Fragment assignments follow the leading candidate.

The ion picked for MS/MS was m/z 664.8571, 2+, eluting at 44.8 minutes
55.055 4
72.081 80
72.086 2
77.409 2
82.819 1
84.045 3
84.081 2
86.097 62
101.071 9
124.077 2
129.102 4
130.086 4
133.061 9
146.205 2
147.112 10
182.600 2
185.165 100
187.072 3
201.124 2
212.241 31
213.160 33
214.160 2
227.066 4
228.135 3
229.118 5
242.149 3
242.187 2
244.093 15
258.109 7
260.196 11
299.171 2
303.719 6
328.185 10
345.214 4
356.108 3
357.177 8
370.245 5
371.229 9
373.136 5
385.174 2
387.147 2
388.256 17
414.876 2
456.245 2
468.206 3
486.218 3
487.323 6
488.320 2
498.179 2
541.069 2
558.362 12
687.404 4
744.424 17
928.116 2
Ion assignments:
* 72.081 = V immonium
* 84.045 = E-H2O immonium
* 84.081 = K-NH3 immonium
* 86.097 = L/I immonium
* 101.071 = Q immonium
* 129.102 = y1-H2O
* 130.086 = y1-NH3
* 147.112 = y1
* 185.165 = a2
* 187.072 = internal-EG
* 201.124 = internal-LD-CO
* 213.160 = b2
* 228.135 = internal-VQ
* 229.118 = internal-LD
* 242.149 = internal-QL
* 242.187 = y2-H2O
* 244.093 = internal-DQ
* 258.109 = internal-QE
* 260.196 = y2
* 299.171 = internal-AVQ
* 328.185 = b3
* 357.177 = internal-LDQ
* 370.245 = y3-H2O
* 371.229 = y3-NH3
* 373.136 = internal-DQE
* 388.256 = y3
* 456.245 = b4
* 486.218 = internal-LDQE
* 487.323 = y4
* 558.362 = y5
* 687.404 = y6
* 744.424 = y7
Putative peptide: VLDQEGEAVQLK
Assignment confidence: confident, 99%
Intensity explained: 84%; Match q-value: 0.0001; Protein's organism: Fructobacillus tropaeoli; Precursor neutral mass: 1327.700 Da

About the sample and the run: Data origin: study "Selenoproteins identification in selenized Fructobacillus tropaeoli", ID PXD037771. The sample was taken from Fructobacillus tropaeoli. Experimental condition: strain: CRL 2034; material: cell-free extract; medium: MRSf; time: 24 h growth; extract: size-exclusion chromatography selenium peak fraction, trypsin digest. The proteins were cleaved with trypsin. Acquisition: HCD on Q Exactive HF.